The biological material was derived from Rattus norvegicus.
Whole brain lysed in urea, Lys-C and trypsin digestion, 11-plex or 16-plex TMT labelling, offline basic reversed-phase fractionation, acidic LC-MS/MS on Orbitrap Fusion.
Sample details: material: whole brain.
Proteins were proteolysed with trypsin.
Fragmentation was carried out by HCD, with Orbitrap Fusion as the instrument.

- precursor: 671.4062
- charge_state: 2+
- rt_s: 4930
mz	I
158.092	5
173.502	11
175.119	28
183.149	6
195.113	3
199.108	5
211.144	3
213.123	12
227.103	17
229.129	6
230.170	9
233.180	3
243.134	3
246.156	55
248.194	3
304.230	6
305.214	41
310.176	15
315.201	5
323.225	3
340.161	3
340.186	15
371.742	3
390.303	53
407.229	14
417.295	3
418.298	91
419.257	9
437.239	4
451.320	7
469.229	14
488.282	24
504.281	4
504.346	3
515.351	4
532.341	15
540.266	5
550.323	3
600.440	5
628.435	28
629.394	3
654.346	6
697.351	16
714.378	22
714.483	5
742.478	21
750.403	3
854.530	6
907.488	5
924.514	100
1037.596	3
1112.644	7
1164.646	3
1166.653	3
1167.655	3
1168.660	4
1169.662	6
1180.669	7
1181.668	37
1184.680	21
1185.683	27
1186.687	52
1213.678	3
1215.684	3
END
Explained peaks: 175.12 [y1 +R], 246.16 [y2 +A], 488.28 [y4 +LE], 714.38 [y6 +PE], 924.51 [y8 +PI], 418.30 [b1 +(tmtpro)-I], 515.35 [b2 +P], 628.44 [b3 +I], 854.53 [b5 +PE], 158.09 [y1-NH3], 229.13 [y2-NH3], 697.35 [y6-NH3], 907.49 [y8-NH3], 390.30 [a1], 600.44 [a3], 183.15 [PI-CO internal], 199.11 [PE-CO internal], 211.14 [PI internal], 227.10 [PE internal], 243.13 [EL internal], 340.19 [IPE internal], 437.24 [PIPE internal], 469.23 [PELE internal], 540.27 [PELEA internal], 550.32 [PIPEL internal], 305.21 [intact tag]
Plausible peptides:
* (tmtpro)-IPIPELEAR, 99%
Theoretical neutral mass: 1340.7988 Da | Mass error: -0.7 ppm | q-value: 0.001 | Neutral mass: 1340.798 Da | Stretches of unproven order: P4-E5, L6-E7